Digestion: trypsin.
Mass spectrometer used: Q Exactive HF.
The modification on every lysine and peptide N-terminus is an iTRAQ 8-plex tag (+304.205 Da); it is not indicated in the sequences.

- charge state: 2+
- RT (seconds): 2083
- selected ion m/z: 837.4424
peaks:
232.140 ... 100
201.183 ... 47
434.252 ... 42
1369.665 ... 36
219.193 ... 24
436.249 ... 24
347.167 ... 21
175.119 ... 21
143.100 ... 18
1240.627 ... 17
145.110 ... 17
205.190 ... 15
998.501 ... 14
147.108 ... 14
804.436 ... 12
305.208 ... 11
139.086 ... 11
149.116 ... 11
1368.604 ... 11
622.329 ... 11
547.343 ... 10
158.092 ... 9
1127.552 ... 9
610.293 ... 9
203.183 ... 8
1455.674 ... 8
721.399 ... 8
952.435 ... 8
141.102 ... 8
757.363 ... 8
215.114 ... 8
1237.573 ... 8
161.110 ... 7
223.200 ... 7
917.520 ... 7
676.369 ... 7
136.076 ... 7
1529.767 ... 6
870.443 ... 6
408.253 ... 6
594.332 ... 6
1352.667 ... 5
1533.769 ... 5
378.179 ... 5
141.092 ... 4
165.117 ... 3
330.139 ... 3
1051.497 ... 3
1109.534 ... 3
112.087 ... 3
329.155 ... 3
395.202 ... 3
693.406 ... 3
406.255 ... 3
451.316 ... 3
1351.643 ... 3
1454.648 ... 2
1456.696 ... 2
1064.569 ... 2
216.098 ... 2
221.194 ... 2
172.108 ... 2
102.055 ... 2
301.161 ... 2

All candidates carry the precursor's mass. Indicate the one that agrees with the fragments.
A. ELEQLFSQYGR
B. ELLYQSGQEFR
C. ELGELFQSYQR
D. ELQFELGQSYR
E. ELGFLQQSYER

ELEQLFSQYGR, candidate A. For the b and y ions, the match counts are 13 for A, 5 for B, 5 for C, 6 for D and 5 for E.

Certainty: 99%
What each peak is: 102.055 [immonium E] | 112.087 [immonium R-NH3] | 136.076 [immonium Y] | 158.092 [y1-NH3] | 175.119 [y1] | 215.114 [y2-NH3] | 216.098 [int. SQ] | 232.140 [y2] | 378.179 [y3-NH3] | 395.202 [y3] | 406.255 [a1] | 434.252 [b1] | 547.343 [b2] | 610.293 [y5] | 757.363 [y6] | 804.436 [b4] | 870.443 [y7] | 917.520 [b5] | 998.501 [y8] | 1109.534 [y9-H2O] | 1127.552 [y9] | 1240.627 [y10]